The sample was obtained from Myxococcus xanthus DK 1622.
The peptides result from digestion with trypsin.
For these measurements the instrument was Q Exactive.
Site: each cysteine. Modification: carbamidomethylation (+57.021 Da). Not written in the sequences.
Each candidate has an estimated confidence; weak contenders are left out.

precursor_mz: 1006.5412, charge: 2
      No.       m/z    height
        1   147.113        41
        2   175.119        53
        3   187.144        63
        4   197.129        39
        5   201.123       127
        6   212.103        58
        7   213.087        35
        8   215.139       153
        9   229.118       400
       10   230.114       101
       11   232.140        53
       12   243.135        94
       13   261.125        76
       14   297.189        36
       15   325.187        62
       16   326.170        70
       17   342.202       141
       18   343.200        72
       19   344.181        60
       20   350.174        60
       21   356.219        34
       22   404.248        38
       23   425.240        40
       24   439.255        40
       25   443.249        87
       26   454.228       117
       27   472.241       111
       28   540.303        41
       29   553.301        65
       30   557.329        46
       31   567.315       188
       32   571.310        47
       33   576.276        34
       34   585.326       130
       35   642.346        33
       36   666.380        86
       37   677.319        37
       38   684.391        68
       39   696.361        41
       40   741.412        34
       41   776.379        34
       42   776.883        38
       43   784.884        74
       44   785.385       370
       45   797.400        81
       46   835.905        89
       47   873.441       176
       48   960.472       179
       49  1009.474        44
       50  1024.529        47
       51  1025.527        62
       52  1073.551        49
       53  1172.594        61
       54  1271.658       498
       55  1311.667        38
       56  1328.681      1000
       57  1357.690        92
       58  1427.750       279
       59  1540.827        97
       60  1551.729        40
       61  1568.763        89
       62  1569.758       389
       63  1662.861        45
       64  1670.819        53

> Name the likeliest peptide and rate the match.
{"GATLELVGPTLSPVTSQEGR": "99%"}

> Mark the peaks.
y1 = 175.119 | internal TL-CO = 187.144 | internal PV = 197.129 | internal LS = 201.123 | b3-H2O = 212.103 | internal TL = 215.139 | b3 = 230.114 | y2 = 232.140 | internal LE = 243.135 | b4-H2O = 325.187 | internal TLE-H2O = 326.170 | internal ELV = 342.202 | b4 = 343.200 | internal TLE = 344.181 | internal LEL = 356.219 | b5-H2O = 454.228 | b5 = 472.241 | a6 = 557.329 | b6-H2O = 567.315 | y5 = 576.276 | b6 = 585.326 | b7-H2O = 666.380 | y6 = 677.319 | b7 = 684.391 | b8 = 741.412 | y7 = 776.379 | y8 = 873.441 | y9 = 960.472 | y10 = 1073.551 | y12 = 1271.658 | y13-NH3 = 1311.667 | y13 = 1328.681 | y14 = 1427.750 | y15 = 1540.827

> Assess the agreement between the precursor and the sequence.
Calc. m/z 1006.5366, error +4.6 ppm.

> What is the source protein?
Catalase (katE, Q1CZ54), residues 582 to 601.